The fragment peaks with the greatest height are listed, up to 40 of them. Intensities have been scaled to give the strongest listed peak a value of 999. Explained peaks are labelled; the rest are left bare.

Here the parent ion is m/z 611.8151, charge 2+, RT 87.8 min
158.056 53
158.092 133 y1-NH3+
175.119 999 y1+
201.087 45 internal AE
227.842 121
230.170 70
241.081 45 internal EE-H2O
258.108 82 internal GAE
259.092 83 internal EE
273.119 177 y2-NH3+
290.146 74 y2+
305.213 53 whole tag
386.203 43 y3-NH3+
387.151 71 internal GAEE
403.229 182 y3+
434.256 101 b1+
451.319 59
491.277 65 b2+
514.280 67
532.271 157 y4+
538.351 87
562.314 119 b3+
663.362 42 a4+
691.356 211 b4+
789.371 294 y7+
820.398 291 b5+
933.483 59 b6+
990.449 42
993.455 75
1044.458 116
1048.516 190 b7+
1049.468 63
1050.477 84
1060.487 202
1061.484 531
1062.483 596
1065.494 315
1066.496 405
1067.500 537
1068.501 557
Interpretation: (tmtpro)-EGAEEIDR, high, 99%
Modified residues: a TMTpro tag on the N-terminus
Theoretical neutral mass: 1221.6162 Da
Mass error: -0.4 ppm
Intensity explained: 47%
Backbone bonds with an ion: 7 of 7
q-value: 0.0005
Protein's organism: Homo sapiens
Neutral mass: 1221.616 Da
Residues whose order the peaks leave open: none

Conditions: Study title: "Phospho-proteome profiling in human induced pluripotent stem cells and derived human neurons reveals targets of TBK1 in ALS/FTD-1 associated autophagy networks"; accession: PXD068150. Sample origin: Homo sapiens. The study identifies TBK1 phosphorylation targets linked to ALS/FTD by comparing isogenic induced pluripotent stem cell lines with different TBK1 genotypes, both as proliferating stem cells and as induced excitatory neurons. Samples were multiplexed with TMTpro 18-plex labels and analysed by phosphoproteomics normalised to protein abundance. The sample: method: TMTpro 18-plex, Orbitrap HCD MS2. The enzyme used for digestion was trypsin. For these spectra the fragmentation method was HCD.